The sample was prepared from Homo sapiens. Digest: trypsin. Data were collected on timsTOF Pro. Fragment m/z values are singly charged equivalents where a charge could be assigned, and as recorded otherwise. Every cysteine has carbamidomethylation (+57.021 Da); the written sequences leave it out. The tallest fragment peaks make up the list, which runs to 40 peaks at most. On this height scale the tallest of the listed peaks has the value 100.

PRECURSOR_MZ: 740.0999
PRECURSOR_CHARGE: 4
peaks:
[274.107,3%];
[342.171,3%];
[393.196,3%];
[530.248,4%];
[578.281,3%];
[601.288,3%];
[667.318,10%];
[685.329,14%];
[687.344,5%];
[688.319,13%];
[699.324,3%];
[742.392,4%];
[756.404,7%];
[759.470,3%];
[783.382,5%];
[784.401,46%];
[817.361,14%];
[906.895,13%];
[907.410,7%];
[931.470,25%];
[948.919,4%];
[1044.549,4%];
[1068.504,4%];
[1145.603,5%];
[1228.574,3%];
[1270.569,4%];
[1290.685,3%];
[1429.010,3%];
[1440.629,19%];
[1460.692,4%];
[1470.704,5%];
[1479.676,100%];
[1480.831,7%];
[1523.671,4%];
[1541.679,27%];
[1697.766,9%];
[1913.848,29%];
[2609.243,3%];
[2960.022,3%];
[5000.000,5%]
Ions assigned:
y3 +SMR: 393.20
y4 +H: 530.25
y5 +A: 601.29
y6 +S: 688.32
y7 +E: 817.36
y13: 1440.63
y14 +T: 1541.68
y16 +GV: 1697.77
y17^2+ +D: 906.90
y18 +T: 1913.85
b6: 685.33
b7 +V: 784.40
b8 +F: 931.47
b9 +L: 1044.55
b10 +T: 1145.60
y14-H2O: 1523.67
y18-NH3^2+: 948.92
b6-H2O: 667.32
a7: 756.40
Candidate peptides:
* HAELSFVFLTDGVTGNDSLHESAHSMR (prob. 0.99)
Modified residues: none | Chemical formula: C127H193N37O43S | Monoisotopic mass: 2956.3774 Da | Explained intensity: 59% | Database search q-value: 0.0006 | From protein: Collagen alpha-2(VI) chain (COL6A2, P12110) | Location: 939-965 | Species: Homo sapiens | Residues whose order the peaks leave open: H1-F6, G12-V13, G15-H20, S25-R27